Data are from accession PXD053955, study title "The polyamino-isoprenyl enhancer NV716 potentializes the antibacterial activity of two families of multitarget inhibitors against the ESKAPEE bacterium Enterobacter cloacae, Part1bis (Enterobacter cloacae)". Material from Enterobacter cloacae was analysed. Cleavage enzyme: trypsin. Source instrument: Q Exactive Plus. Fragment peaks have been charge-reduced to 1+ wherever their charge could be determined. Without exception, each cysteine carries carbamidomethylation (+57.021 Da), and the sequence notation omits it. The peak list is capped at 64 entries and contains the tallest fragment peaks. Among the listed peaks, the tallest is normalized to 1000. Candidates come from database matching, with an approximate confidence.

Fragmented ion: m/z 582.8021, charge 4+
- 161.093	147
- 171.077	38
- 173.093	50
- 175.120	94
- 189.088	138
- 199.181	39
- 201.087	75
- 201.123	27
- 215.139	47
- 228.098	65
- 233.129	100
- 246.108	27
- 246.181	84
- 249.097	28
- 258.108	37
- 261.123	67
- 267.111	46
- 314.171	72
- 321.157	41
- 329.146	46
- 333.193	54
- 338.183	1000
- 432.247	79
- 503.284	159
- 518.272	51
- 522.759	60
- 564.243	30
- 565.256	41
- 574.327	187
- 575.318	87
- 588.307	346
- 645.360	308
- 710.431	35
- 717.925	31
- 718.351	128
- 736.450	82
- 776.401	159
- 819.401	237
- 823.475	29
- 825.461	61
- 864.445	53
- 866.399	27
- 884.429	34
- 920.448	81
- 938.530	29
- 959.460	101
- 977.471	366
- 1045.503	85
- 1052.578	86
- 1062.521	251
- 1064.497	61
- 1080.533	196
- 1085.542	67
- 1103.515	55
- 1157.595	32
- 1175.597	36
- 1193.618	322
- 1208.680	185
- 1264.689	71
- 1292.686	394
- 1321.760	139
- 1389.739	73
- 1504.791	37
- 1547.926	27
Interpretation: EHALFMHLTLVPYMAAAGEVK, 99%
Formula: C107H166N26O28S2
Matched intensity: 43%
Source protein: CTP synthase (pyrG, A0A155Z004)
Position in protein: 167-187
Measured neutral mass: 2327.179 Da
Residues whose order the peaks leave open: E1-H2, A3-H7, L8-T9, G18-E19, V20-K21
Fragment ions:
- 161.093	147 ?
- 171.077	38 ?
- 173.093	50 ?
- 175.120	94 ?
- 189.088	138 ?
- 199.181	39 ?
- 201.087	75 ?
- 201.123	27 ?
- 215.139	47 int LT
- 228.098	65 ?
- 233.129	100 int PY-CO
- 246.108	27 ?
- 246.181	84 y(2)
- 249.097	28 b(2)-H2O
- 258.108	37 int AGE
- 261.123	67 int PY
- 267.111	46 b(2)
- 314.171	72 ?
- 321.157	41 ?
- 329.146	46 int AAGE
- 333.193	54 ?
- 338.183	1000 ?
- 432.247	79 y(4)
- 503.284	159 y(5)
- 518.272	51 b(13)³⁺
- 522.759	60 ?
- 564.243	30 ?
- 565.256	41 ?
- 574.327	187 y(6)
- 575.318	87 ?
- 588.307	346 b(10)-H2O²⁺
- 645.360	308 y(7)
- 710.431	35 ?
- 717.925	31 ?
- 718.351	128 ?
- 736.450	82 ?
- 776.401	159 y(8)
- 819.401	237 ?
- 823.475	29 ?
- 825.461	61 ?
- 864.445	53 ?
- 866.399	27 b(7)
- 884.429	34 ?
- 920.448	81 ?
- 938.530	29 ?
- 959.460	101 ?
- 977.471	366 ?
- 1045.503	85 ?
- 1052.578	86 ?
- 1062.521	251 b(9)-H2O
- 1064.497	61 ?
- 1080.533	196 b(9)
- 1085.542	67 ?
- 1103.515	55 ?
- 1157.595	32 ?
- 1175.597	36 b(10)-H2O
- 1193.618	322 b(10)
- 1208.680	185 ?
- 1264.689	71 a(11)
- 1292.686	394 b(11)
- 1321.760	139 ?
- 1389.739	73 b(12)
- 1504.791	37 ?
- 1547.926	27 ?